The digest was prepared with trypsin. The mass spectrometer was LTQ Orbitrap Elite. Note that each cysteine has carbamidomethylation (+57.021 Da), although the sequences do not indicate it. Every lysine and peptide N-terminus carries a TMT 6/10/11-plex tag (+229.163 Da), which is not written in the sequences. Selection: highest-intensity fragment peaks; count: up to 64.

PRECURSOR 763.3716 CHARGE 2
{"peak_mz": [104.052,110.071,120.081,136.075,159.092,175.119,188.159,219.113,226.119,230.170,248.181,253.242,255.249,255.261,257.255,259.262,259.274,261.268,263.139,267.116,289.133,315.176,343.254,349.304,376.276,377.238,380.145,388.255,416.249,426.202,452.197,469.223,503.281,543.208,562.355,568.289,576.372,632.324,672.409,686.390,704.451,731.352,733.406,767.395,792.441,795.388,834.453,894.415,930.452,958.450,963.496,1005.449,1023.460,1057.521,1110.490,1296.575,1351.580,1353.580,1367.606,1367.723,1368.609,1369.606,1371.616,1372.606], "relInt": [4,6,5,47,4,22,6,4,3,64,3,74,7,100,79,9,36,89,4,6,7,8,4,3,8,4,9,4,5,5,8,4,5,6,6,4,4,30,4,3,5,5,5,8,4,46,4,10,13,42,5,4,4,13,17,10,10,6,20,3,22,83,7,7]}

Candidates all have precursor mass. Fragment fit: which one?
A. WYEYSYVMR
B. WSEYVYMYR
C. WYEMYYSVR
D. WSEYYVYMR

Choice D (WSEYYVYMR).

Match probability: 0.99
Marked peaks: imm(M) = 104.052, imm(Y) = 136.075, imm(W) = 159.092, y(1) = 175.119, whole tag = 230.170, y(2)-NH3 = 289.133, internal SEY = 380.145, a(1) = 388.255, b(1) = 416.249, internal YYV = 426.202, y(3)-NH3 = 452.197, y(3) = 469.223, b(2) = 503.281, internal SEYY = 543.208, y(4) = 568.289, b(3) = 632.324, y(5) = 731.352, a(4) = 767.395, b(4) = 795.388, y(6) = 894.415, a(5) = 930.452, b(5) = 958.450, y(7)-H2O = 1005.449, y(7) = 1023.460, b(6) = 1057.521, y(8) = 1110.490